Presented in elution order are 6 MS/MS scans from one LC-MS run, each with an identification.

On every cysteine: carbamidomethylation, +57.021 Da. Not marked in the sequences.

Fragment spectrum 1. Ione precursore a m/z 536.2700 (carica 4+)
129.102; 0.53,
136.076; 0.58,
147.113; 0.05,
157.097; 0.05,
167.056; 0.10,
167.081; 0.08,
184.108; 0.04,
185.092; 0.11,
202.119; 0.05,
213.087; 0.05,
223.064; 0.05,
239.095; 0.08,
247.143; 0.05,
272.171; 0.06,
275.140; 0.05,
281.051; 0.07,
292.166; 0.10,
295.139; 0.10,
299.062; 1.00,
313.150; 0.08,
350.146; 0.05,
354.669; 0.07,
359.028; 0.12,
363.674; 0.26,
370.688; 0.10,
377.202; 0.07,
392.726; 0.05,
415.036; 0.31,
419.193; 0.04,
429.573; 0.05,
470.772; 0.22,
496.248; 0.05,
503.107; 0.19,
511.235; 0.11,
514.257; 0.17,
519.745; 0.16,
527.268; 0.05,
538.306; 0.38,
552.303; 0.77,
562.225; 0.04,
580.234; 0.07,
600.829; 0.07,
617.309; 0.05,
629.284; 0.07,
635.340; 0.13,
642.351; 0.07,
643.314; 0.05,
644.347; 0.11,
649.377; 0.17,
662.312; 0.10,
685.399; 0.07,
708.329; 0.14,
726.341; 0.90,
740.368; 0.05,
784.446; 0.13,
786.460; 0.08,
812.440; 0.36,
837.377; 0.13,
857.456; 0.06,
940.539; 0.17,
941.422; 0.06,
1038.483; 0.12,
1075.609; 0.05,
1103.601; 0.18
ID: YKGIRPAPGYPSQPDHTEK with an M+1 precursor
Probability correct: 90%
PTMs: none
Organism: Homo sapiens
Residues the ladder does not order: Y1-K2, G3-A7, P8-G9, T17-E18
Fragment annotation: 726.341 y6, 552.303 b10++, 136.076 imm Y, 129.102 y1-H2O, 363.674 y6++, 470.772 b9++, 1103.601 b10, 514.257 y4, 940.539 b9, 519.745 y9++, 708.329 y6-H2O, 837.377 y7-NH3, 635.340 b12-H2O++, 1038.483 y9, 511.235 y9-NH3++, 644.347 b12++, 185.092 internal-PS, 295.139 internal-PSQ-H2O, 292.166 b2, 313.150 internal-PSQ, 786.460 b7, 167.081 internal-PS-H2O, 580.234 internal-PDHTE, 629.284 y5, 354.669 y6-H2O++, 377.202 y3, 600.829 b11++, 941.422 y8, 147.113 y1, 275.140 b2-NH3, 496.248 y4-H2O, 617.309 y17+++, 157.097 internal-PS-CO, 350.146 internal-PDH, 213.087 internal-PD, 1075.609 a10, 419.193 y7-NH3++

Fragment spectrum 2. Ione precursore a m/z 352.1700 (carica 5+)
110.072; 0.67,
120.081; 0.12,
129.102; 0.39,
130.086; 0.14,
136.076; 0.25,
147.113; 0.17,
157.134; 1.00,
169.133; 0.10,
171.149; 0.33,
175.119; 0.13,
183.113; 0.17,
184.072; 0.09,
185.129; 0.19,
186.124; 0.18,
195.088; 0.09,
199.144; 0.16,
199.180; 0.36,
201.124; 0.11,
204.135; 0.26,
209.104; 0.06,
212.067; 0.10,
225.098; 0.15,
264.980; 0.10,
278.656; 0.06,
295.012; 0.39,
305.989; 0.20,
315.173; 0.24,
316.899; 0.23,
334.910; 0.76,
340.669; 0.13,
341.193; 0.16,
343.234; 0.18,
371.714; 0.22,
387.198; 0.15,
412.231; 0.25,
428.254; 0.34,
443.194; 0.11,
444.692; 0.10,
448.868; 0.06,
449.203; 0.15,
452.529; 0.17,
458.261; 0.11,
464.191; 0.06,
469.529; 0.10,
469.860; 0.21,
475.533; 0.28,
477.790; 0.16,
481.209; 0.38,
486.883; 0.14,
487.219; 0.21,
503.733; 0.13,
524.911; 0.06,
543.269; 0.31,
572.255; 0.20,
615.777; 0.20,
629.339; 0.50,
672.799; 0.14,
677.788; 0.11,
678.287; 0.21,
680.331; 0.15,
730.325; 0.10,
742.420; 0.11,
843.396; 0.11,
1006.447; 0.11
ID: ALLN(+0.98)NSHYYHMAHGK
Probability correct: 90%
Other contenders: ALLNN(+0.98)SHYYHMAHGK (10%)
Same sequence; the site is what is uncertain.
PTMs: deamidation on N4
Organism: Homo sapiens
Residues the ladder does not order: A1-L2, L3-N4
Fragment annotation (top candidate): 157.134 a2, 110.072 imm H, 129.102 y1-H2O, 543.269 y5, 204.135 y2, 412.231 y4, 136.076 imm Y, 572.255 y9++, 615.777 y10++, 185.129 b2, 186.124 y2-H2O, 147.113 y1, 341.193 y3, 449.203 b11+++, 680.331 y6, 672.799 y11++, 130.086 y1-NH3, 340.669 y6++, 503.733 y8++, 843.396 y7, 1006.447 y8, 524.911 y13+++, 448.868 y11+++, 464.191 internal-HYY

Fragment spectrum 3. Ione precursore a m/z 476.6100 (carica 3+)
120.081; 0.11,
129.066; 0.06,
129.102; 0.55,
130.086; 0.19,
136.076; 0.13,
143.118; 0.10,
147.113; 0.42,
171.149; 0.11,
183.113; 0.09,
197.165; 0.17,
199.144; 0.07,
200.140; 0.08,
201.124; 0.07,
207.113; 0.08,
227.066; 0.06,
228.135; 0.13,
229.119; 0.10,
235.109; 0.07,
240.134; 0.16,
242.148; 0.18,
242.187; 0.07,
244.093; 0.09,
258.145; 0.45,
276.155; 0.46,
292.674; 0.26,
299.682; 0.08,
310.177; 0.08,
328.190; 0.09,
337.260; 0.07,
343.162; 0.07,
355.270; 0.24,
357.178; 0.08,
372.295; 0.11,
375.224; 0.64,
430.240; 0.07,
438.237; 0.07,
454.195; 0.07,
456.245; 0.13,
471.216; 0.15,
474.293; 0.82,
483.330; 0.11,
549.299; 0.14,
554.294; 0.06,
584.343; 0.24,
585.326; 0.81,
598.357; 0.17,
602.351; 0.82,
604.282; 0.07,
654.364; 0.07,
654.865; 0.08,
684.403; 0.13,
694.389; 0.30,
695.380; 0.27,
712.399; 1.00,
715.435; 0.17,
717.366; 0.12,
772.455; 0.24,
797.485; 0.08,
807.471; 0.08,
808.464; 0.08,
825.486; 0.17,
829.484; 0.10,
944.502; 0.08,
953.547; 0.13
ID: KILQDGGLQVVEK with an M+1 precursor
Probability correct: 90%
PTMs: none
Organism: Homo sapiens
Residues the ladder does not order: K1-I2
Fragment annotation: 712.399 b7, 602.351 y5, 474.293 y4, 585.326 y5-NH3, 375.224 y3, 129.102 y1-H2O, 276.155 y2, 258.145 y2-H2O, 147.113 y1, 694.389 b7-H2O, 695.380 b7-NH3, 292.674 y5-H2O++, 584.343 y5-H2O, 355.270 b3, 772.455 y7, 130.086 y1-NH3, 242.148 internal-LQ, 825.486 b8, 598.357 b5, 715.435 y6, 684.403 a7, 456.245 internal-QVVE, 953.547 b9, 228.135 internal-QV, 171.149 internal-VV-CO, 483.330 b4, 829.484 y8, 229.119 internal-VE, 244.093 internal-QD, 328.190 b6++, 299.682 b5++, 200.140 internal-QV-CO, 357.178 internal-LQD, 944.502 y9, 807.471 b8-H2O, 808.464 b8-NH3, 797.485 a8, 199.144 internal-VV, 242.187 b2, 337.260 b3-H2O, 201.124 internal-VE-CO, 343.162 internal-DGGL

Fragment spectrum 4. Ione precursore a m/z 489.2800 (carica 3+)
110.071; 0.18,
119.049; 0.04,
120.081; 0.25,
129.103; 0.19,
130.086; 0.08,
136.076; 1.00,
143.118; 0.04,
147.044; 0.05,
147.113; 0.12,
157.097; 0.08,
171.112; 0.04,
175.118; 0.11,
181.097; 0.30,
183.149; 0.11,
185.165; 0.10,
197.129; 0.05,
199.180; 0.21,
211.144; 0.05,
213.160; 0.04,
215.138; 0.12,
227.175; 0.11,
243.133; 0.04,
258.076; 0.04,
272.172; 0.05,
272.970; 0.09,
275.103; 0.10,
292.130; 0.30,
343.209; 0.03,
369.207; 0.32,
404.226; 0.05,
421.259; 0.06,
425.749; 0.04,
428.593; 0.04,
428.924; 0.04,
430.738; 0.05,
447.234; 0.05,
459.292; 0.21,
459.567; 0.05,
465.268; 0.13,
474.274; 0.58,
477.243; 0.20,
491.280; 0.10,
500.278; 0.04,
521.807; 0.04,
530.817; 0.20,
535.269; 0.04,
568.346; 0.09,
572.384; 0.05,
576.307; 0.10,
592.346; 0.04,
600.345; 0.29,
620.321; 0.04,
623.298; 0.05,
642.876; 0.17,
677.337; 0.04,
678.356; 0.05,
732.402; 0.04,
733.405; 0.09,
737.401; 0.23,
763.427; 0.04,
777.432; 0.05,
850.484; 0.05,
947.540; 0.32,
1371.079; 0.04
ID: YQILPLHSQIPR with an M+1 precursor
Probability correct: 90%
PTMs: none
Organism: Homo sapiens
Residues the ladder does not order: Y1-Q2, S8-I10
Fragment annotation: 136.076 imm Y, 474.274 y8++, 947.540 y8, 369.207 y6++, 292.130 b2, 600.345 y5, 737.401 y6, 199.180 internal-IL-CO, 530.817 y9++, 110.071 imm H, 642.876 y11-NH3++, 465.268 y8-H2O++, 183.149 internal-LP-CO, 175.118 y1, 227.175 internal-IL, 275.103 b2-NH3, 272.172 y2, 211.144 internal-LP, 850.484 y7, 425.749 y7++, 521.807 y9-H2O++

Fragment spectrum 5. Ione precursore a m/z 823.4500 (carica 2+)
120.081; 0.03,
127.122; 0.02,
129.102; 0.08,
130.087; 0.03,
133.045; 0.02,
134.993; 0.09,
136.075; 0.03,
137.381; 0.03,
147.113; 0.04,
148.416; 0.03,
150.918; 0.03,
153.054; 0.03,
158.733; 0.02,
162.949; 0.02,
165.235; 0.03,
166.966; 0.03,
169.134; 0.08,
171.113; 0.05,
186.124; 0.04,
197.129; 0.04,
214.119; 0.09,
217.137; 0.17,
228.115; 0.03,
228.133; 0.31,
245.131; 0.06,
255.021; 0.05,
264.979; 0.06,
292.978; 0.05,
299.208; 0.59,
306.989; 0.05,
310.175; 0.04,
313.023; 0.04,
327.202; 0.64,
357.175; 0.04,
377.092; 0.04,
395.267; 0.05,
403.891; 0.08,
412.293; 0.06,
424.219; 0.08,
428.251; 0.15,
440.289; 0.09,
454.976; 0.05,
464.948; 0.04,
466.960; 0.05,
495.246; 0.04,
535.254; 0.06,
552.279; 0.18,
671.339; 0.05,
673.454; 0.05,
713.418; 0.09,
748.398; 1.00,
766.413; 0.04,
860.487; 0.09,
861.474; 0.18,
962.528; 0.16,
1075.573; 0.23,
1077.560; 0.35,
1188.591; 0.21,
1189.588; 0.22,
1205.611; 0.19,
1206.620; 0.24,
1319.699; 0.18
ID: IGGVIQDTLPVQNYK with an M+1 precursor
Probability correct: 90%
PTMs: none
Organism: Homo sapiens
Residues the ladder does not order: P10-V11
Fragment annotation: 748.398 y6, 327.202 b4, 299.208 a4, 1077.560 y9, 228.133 b3, 1206.620 y10 13C, 1189.588 y10-NH3 13C, 1188.591 y10-NH3, 1205.611 y10, 552.279 y4, 861.474 y7, 962.528 y8, 440.289 b5, 214.119 internal-GGV, 129.102 y1-H2O, 424.219 y3, 169.134 internal-PV-CO, 535.254 y4-NH3, 412.293 a5, 171.113 b2, 766.413 y14++, 310.175 y2, 197.129 internal-PV, 357.175 internal-IQD, 147.113 y1, 130.087 y1-NH3, 136.075 imm Y

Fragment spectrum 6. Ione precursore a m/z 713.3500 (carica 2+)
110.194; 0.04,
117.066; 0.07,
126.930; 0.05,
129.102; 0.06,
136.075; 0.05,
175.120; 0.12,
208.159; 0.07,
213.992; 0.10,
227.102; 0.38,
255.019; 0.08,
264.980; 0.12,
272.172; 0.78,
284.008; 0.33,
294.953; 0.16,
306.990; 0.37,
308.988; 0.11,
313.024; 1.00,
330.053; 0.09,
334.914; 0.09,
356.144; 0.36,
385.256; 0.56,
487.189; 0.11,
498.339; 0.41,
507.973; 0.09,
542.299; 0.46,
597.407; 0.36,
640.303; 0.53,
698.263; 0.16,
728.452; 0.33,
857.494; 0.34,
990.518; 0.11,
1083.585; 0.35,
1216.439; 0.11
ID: (-17.03)-QSGSPEEMVLLPR
Probability correct: 90%
PTMs: cyclisation to pyroglutamate on the N-terminus
Organism: Homo sapiens
Residues the ladder does not order: Q1-S4, P5-E6
Fragment annotation: 272.172 y2, 385.256 y3, 542.299 y9++, 498.339 y4, 227.102 internal-PE, 597.407 y5, 356.144 internal-PEE, 1083.585 y9, 857.494 y7, 728.452 y6, 698.263 b7, 175.120 y1, 487.189 internal-PEEM

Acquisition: The sample comes from Homo sapiens. Digest: trypsin. Fragmentation was carried out by HCD.